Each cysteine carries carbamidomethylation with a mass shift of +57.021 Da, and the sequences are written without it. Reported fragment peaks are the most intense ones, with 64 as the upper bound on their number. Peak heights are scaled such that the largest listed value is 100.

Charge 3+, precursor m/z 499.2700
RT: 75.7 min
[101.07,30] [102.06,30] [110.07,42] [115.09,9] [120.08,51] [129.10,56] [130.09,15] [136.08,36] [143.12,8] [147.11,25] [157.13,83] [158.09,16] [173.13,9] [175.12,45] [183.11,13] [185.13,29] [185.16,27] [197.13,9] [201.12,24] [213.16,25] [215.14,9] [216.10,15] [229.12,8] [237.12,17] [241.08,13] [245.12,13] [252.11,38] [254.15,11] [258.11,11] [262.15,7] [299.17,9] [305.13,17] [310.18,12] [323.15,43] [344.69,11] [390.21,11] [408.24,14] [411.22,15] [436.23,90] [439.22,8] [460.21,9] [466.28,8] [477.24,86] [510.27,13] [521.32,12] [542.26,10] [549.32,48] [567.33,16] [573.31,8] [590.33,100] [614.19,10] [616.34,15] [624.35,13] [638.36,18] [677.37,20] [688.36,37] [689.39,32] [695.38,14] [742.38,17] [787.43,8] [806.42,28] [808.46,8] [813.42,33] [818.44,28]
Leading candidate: HNALIQEVISQSR picked at isotope +1 (fairly confident)
PTMs: none | Molecular formula: C63H107N21O21 | Matched intensity: 66% | Backbone bonds with an ion: 11 of 12 | Species: Homo sapiens | Stretches of unproven order: H1-N2
Peaks accounted for:
| m/z | ion |
|---|---|
| 175.12 | y1 +R |
| 262.15 | y2 +S |
| 390.21 | y3 +Q |
| 477.24 | y4 +S |
| 590.33 | y5 +I |
| 689.39 | y6 +V |
| 818.44 | y7 +E |
| 252.11 | b2 +HN |
| 323.15 | b3 +A |
| 436.23 | b4 +L |
| 549.32 | b5 +I |
| 677.37 | b6 +Q |
| 806.42 | b7 +E |
| 158.09 | y1-NH3 |
| 245.12 | y2-NH3 |
| 460.21 | y4-NH3 |
| 305.13 | b3-H2O |
| 408.24 | a4 |
| 521.32 | a5 |
| 157.13 | int AL-CO |
| 173.13 | int IS-CO |
| 183.11 | int IS-H2O |
| 185.13 | int AL |
| 185.16 | int VI-CO |
| 201.12 | int IS |
| 213.16 | int VI |
| 216.10 | int SQ |
| 229.12 | int EV |
| 258.11 | int QE |
| 299.17 | int NAL |
| 101.07 | immonium Q |
| 102.06 | immonium E |
| 110.07 | immonium H |

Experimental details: Sampled organism(s): Homo sapiens. Sample conditions: strain: HUVEC (primary human umbilical vein endothelial cells); material: endothelial cells; treatment: interleukin 1-beta; extract: nuclear protein fraction; method: label-free DDA, Q Exactive. Protein cleavage by trypsin. Spectra were acquired by HCD fragmentation.